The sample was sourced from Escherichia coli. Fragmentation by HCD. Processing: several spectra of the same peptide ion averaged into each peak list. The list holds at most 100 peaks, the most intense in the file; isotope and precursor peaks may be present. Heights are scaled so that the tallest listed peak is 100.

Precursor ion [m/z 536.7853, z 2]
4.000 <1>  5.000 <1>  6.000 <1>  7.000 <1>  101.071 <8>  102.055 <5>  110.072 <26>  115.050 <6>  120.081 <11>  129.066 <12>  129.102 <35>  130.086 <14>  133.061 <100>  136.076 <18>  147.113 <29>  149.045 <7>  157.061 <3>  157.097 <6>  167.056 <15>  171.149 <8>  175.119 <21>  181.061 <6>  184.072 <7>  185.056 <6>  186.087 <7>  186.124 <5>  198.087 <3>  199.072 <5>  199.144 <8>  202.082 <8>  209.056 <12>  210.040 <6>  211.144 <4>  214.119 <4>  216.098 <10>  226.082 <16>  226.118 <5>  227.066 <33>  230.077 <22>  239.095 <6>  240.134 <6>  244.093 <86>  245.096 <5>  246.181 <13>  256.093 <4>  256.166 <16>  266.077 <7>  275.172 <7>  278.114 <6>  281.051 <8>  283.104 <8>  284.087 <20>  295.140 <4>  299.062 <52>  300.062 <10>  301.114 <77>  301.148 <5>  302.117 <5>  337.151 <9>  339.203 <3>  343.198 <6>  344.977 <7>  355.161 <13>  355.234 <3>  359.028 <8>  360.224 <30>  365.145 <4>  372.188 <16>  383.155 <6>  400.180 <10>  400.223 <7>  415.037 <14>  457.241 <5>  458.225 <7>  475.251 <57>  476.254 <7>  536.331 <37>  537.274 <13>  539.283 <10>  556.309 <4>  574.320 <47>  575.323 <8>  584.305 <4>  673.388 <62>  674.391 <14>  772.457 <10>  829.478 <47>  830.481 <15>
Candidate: DQGVVVN(deam)NVK
Confidence: high
Competing matches: nothing close
PTMs: deamidation on N7 | Molecular formula: C45H77N13O17 | Explained intensity: 60% | From protein: Periplasmic serine endoprotease DegP (degP, P0C0V0) | Order taken from the database: D1-Q2
Peak assignments:
Q immonium: 101.071
y1-H2O: 129.102
y1-NH3: 130.086
y1: 147.113
int GV: 157.097
int VV-CO: 171.149
int QG: 186.087
int NV-CO: 186.124
int VV: 199.144
int N(deam)N-CO: 202.082
int NV: 214.119
a2: 216.098
b2-H2O: 226.082
b2-NH3: 227.066
int N(deam)N: 230.077
b2: 244.093
b2 iso1: 245.096
y2: 246.181
int GVV: 256.166
b3-H2O: 283.104
b3-NH3: 284.087
b3: 301.114
b3 iso1: 302.117
y3-NH3: 343.198
int GVVV: 355.234
y3: 360.224
a4: 372.188
b4-NH3: 383.155
b4: 400.180
y4-H2O: 457.241
y4-NH3: 458.225
y4: 475.251
y4 iso1: 476.254
y5: 574.320
y5 iso1: 575.323
y6: 673.388
y6 iso1: 674.391
y7: 772.457
y8: 829.478
y8 iso1: 830.481